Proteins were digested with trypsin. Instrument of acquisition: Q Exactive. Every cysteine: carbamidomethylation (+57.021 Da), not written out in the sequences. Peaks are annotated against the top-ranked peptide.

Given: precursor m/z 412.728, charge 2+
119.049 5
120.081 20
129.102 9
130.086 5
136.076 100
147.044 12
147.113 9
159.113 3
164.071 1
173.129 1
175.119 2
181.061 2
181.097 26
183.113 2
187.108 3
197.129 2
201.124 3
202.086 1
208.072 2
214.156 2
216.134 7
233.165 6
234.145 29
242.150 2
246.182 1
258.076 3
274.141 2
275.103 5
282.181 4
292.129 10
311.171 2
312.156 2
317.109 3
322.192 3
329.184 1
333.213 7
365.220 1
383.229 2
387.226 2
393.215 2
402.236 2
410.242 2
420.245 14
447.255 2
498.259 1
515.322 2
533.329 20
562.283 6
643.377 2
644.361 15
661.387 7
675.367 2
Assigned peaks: 147.113 (y1); 234.145 (y2); 333.213 (y3); 420.245 (y4); 533.329 (y5); 661.387 (y6); 292.129 (b2); 129.102 (y1-H2O); 130.086 (y1-NH3); 216.134 (y2-H2O); 402.236 (y4-H2O); 515.322 (y5-H2O); 643.377 (y6-H2O); 644.361 (y6-NH3); 322.192 (y6-H2O++); 275.103 (b2-NH3); 159.113 (int SV-CO); 173.129 (int LS-CO); 183.113 (int LS-H2O); 187.108 (int SV); 201.124 (int LS); 214.156 (int QL-CO); 242.150 (int QL); 274.141 (int SVS); 311.171 (int QLS-H2O); 329.184 (int QLS); 387.226 (int LSVS); 136.076 (imm. Y)
Candidate peptides:
#1 YQLSVSK (prob. 99%)
Modified residues: none
Calculated mass: 823.4440 Da
Intensity explained: 71%
Measured neutral mass: 823.441 Da
Order taken from the database: none